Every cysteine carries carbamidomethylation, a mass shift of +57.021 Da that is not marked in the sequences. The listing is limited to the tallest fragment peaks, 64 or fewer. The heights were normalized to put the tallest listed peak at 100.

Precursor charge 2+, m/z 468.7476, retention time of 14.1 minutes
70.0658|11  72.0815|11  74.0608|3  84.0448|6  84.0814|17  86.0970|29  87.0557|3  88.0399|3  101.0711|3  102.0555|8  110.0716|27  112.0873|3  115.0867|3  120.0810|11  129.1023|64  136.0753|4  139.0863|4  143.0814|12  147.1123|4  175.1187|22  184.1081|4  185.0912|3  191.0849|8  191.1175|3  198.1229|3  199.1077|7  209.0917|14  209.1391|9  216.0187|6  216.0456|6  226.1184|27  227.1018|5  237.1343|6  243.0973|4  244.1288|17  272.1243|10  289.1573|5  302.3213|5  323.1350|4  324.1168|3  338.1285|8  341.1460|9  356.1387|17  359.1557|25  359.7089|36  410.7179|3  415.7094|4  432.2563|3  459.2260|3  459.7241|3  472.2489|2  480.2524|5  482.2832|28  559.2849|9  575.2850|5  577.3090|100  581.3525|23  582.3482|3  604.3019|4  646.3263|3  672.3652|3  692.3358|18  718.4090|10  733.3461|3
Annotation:
72.0815	imm. V
86.0970	imm. L/I
110.0716	imm. H
112.0873	imm. R-NH3
175.1187	y1+
191.0849	a2+
338.1285	b3-H2O+
356.1387	b3+
359.7089	y6++
482.2832	y4+
581.3525	y5+
718.4090	y6+
Interpretation: SMHVGHLR, probability 98%
Chemical formula: C39H65N15O10S; Precursor error: +5.0 ppm; Intensity explained: 31%; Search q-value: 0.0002; Source protein: arginine--tRNA ligase (QR46_1560, A0A132NWJ0); Taxon: Giardia duodenalis; Neutral mass: 935.481 Da; Residues the ladder does not order: S1-M2, G5-L7

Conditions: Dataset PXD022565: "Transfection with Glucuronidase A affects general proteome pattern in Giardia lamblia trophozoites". Taxonomy: Giardia duodenalis assemblage B. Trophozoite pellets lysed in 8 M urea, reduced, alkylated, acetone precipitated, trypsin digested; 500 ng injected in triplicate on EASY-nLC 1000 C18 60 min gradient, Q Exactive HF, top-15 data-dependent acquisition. Experimental condition: strain: WBC6; material: trophozoites; genotype: wild type (untransfected); medium: modified TYI-S-33. Protease: trypsin. The peptide ions were fragmented by HCD; the mass spectrometer was Q Exactive HF.